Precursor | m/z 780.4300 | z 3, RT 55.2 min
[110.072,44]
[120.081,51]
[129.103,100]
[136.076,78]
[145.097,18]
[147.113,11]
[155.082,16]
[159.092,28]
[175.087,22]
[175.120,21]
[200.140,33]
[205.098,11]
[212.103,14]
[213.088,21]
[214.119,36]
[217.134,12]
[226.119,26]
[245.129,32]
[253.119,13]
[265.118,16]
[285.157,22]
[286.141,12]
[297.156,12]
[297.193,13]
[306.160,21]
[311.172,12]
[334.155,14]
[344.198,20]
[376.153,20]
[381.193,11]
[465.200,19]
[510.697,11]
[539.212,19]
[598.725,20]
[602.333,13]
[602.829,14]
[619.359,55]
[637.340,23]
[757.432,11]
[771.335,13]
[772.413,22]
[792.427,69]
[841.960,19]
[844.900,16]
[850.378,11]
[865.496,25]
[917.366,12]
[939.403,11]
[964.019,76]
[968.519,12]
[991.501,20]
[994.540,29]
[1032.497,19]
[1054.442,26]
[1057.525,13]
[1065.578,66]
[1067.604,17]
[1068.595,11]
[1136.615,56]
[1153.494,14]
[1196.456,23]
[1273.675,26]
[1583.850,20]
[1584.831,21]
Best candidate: VNAKPFVPNVHAAEFVPSFLR, 99%
Formula: C111H167N29O27
Calculated monoisotopic mass: 2338.2586 Da
Precursor mass error: +4.1 ppm
Matched intensity: 50%
Backbone bonds with an ion: 12 of 20
Organism: Homo sapiens
Neutral mass: 2338.268 Da
Labelled peaks: y1+ at 175.120 | y5+ at 619.359 | y7+ at 865.496 | y8+ at 994.540 | y9+ at 1065.578 | y10+ at 1136.615 | y11+ at 1273.675 | y11++ at 637.340 | y14+ at 1583.850 | y14++ at 792.427 | y15++ at 841.960 | y17++ at 964.019 | b2+ at 214.119 | b3+ at 285.157 | b11++ at 602.333 | AK internal at 200.140 | PN internal at 212.103 | PF-CO internal at 217.134 | PF internal at 245.129 | AKP internal at 297.193 | VPN internal at 311.172 | PFV internal at 344.198 | imm(H) at 110.072 | imm(F) at 120.081 | b11++ 13C at 602.829

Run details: The sample material stems from Homo sapiens. Peptides were fragmented with HCD.